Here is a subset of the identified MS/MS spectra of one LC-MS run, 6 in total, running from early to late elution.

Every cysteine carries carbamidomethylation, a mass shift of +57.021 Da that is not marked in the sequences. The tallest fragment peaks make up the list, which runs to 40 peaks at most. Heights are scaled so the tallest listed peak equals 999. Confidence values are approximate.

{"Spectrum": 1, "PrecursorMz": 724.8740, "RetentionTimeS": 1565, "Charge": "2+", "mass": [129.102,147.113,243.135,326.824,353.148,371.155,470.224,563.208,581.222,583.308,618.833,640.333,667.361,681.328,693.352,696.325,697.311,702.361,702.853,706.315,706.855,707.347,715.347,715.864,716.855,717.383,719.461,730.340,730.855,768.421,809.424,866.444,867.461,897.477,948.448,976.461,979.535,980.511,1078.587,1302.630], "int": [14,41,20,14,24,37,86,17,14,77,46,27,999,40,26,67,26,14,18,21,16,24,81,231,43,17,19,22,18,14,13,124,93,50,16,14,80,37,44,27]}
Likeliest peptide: DPSAVLGKCSSSIK - confident, 99%
Modifications: only the fixed ones | Bond coverage: 8 of 13
Fragment assignments: 129.10 [y1-H2O] | 147.11 [y1] | 353.15 [b4-H2O] | 371.16 [b4] | 470.22 [b5] | 583.31 [b6] | 618.83 [y12^2] | 640.33 [b7] | 667.36 [y13^2] | 681.33 [y6] | 715.86 [parent-H2O^2] | 768.42 [b8] | 809.42 [y7] | 866.44 [y8] | 979.54 [y9] | 1078.59 [y10] | 1302.63 [b13]

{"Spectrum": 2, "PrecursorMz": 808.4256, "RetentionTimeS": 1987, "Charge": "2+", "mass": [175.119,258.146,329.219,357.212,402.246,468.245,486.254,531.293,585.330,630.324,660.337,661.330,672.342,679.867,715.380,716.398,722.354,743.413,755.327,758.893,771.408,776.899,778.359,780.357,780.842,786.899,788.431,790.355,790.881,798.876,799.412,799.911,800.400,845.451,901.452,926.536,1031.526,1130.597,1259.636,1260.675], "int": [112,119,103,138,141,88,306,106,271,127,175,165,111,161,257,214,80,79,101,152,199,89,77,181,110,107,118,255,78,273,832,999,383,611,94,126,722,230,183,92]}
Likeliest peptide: VSAVEVWGKEENLR - confident, 99%
Modifications: none | Bond coverage: 12 of 13
Fragment assignments: 175.12 [y1] | 258.15 [b3] | 329.22 [a4] | 357.21 [b4] | 402.25 [y3] | 468.25 [b5-H2O] | 486.25 [b5] | 531.29 [y4] | 585.33 [b6] | 630.32 [y10^2] | 660.34 [y5] | 679.87 [y11^2] | 715.38 [y12^2] | 743.41 [a7] | 758.89 [y13^2] | 771.41 [b7] | 788.43 [y6] | 799.41 [parent-H2O^2] | 799.91 [parent-NH3^2] | 845.45 [y7] | 1031.53 [y8] | 1130.60 [y9] | 1259.64 [y10]

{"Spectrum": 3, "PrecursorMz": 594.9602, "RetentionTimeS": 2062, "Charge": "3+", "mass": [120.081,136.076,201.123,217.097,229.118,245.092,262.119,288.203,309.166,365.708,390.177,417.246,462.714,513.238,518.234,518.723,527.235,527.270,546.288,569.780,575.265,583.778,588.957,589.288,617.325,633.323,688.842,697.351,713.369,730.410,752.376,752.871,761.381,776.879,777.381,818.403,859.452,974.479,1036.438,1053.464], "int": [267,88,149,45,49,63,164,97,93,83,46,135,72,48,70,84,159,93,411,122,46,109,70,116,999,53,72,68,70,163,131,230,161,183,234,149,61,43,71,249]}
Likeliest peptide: FNQQKYDEIAEELR - confident, 99%
Modifications: none | Bond coverage: 11 of 13
Fragment assignments: 120.08 [imm(F)] | 136.08 [imm(Y)] | 245.09 [b2-NH3] | 262.12 [b2] | 288.20 [y2] | 309.17 [y5^2] | 365.71 [y6^2] | 390.18 [b3] | 417.25 [y3] | 462.71 [b7^2] | 518.23 [b4] | 518.72 [b8-NH3^2] | 527.24 [b8^2] | 546.29 [y4] | 575.27 [b9-NH3^2] | 583.78 [b9^2] | 588.96 [parent-H2O^3] | 589.29 [parent-NH3^3] | 617.33 [y5] | 633.32 [y10^2] | 688.84 [y11-NH3^2] | 697.35 [y11^2] | 730.41 [y6] | 752.38 [y12-H2O^2] | 752.87 [y12-NH3^2] | 761.38 [y12^2] | 818.40 [y13^2] | 859.45 [y7] | 974.48 [y8] | 1036.44 [b8-NH3] | 1053.46 [b8]

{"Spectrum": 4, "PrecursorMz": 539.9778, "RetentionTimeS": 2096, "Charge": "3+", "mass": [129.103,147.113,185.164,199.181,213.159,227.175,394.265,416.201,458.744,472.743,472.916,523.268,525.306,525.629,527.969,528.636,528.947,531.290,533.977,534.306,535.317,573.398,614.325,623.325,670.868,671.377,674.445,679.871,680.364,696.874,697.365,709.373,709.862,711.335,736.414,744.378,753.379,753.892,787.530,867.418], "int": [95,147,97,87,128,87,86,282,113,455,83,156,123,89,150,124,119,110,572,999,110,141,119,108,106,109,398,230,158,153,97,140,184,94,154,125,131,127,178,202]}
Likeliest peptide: NKRDSTEITSILLK - fairly confident, 90%
Modifications: none | Bond coverage: 6 of 13
Fragment assignments: 129.10 [y1-H2O] | 147.11 [y1] | 199.18 [internal IL-CO] | 227.18 [internal IL] | 394.27 [y7^2] | 416.20 [b7^2] | 472.74 [b8^2] | 523.27 [b9^2] | 533.98 [parent-H2O^3] | 534.31 [parent-NH3^3] | 573.40 [y5] | 614.33 [b11-H2O^2] | 623.33 [b11^2] | 670.87 [b12-H2O^2] | 674.45 [y6] | 679.87 [b12^2] | 736.41 [b13^2] | 787.53 [y7]

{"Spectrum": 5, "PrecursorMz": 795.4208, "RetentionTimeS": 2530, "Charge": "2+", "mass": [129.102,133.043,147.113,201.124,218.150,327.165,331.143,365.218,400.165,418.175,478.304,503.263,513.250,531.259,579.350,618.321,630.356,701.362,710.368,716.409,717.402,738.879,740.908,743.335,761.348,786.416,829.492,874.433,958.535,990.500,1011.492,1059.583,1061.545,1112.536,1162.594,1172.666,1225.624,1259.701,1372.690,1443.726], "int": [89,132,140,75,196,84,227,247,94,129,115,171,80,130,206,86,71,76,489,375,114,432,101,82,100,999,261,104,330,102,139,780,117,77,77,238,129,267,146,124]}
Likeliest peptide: LGCSLTEIHTLFAK - confident, 99%
Modifications: only the fixed ones | Bond coverage: 13 of 13
Fragment assignments: 129.10 [y1-H2O] | 133.04 [imm(C(cam))] | 147.11 [y1] | 201.12 [y2-NH3] | 218.15 [y2] | 331.14 [b3] | 365.22 [y3] | 400.17 [b4-H2O] | 418.18 [b4] | 478.30 [y4] | 503.26 [a5] | 513.25 [b5-H2O] | 531.26 [b5] | 579.35 [y5] | 630.36 [y11^2] | 701.36 [y12-H2O^2] | 710.37 [y12^2] | 716.41 [y6] | 738.88 [y13^2] | 743.34 [b7-H2O] | 761.35 [b7] | 786.42 [parent-H2O^2] | 829.49 [y7] | 874.43 [b8] | 958.54 [y8] | 1011.49 [b9] | 1059.58 [y9] | 1112.54 [b10] | 1172.67 [y10] | 1225.62 [b11] | 1259.70 [y11] | 1372.69 [b12] | 1443.73 [b13]

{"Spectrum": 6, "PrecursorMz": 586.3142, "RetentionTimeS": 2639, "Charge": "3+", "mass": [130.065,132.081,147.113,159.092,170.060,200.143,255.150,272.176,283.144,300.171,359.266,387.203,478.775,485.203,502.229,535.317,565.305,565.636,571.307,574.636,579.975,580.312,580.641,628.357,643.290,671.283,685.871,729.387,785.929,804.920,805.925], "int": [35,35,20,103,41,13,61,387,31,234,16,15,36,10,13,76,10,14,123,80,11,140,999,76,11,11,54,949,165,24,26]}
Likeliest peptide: WLSDWIQEKPDVIK - confident, 99%
Modifications: none | Bond coverage: 8 of 13
Fragment assignments: 147.11 [y1] | 159.09 [imm(W)] | 272.18 [a2] | 300.17 [b2] | 359.27 [y3] | 387.20 [b3] | 478.78 [y8^2] | 502.23 [b4] | 535.32 [y9^2] | 580.31 [parent-H2O^3] | 580.64 [parent-NH3^3] | 628.36 [y10^2] | 685.87 [y11^2] | 729.39 [y12^2] | 785.93 [y13^2]

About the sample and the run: Recorded for this sample: run type: standard. Which fragmentation method? HCD. Source: synthetic peptides.